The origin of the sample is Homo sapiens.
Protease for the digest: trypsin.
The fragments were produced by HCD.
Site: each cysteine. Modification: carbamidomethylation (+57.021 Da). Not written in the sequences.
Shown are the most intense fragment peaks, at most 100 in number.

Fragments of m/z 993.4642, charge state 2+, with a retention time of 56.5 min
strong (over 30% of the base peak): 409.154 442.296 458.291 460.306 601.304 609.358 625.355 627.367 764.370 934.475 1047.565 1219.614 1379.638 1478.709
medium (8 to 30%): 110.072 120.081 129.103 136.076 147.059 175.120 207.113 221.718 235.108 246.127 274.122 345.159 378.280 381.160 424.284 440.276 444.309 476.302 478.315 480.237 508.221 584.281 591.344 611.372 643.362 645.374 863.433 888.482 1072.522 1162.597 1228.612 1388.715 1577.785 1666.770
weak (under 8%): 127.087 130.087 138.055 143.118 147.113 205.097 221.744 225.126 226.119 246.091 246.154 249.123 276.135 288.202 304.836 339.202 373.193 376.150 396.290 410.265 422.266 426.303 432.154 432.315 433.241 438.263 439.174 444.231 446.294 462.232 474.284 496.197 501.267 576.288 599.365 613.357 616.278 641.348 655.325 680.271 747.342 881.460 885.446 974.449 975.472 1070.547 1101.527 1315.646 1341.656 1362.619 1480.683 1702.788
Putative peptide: [+43.0058]-YAMVVCGDIAVYPSGNAR
P(correct): 0.99
Modifications: carbamylation on the N-terminus
Chemical formula: C85H132N24O27S2
Calculated mass: 1984.9135 Da
Protein match: Hydroxymethylglutaryl-CoA synthase, mitochondrial (HMGCS2, P54868)
Residues: 189-206
Taxon: Homo sapiens
Peaks accounted for:
136.076  Imm-Y
175.120  y1
246.154  y2
381.160  a3
409.154  b3
432.154  internal-VCGD
508.221  b4
584.281  y6-NH3
601.304  y6
747.342  y7-NH3
764.370  y7
863.433  y8
934.475  y9
1047.565  y10
1162.597  y11
1219.614  y12
1362.619  y13-NH3
1379.638  y13
1478.709  y14
1577.785  y15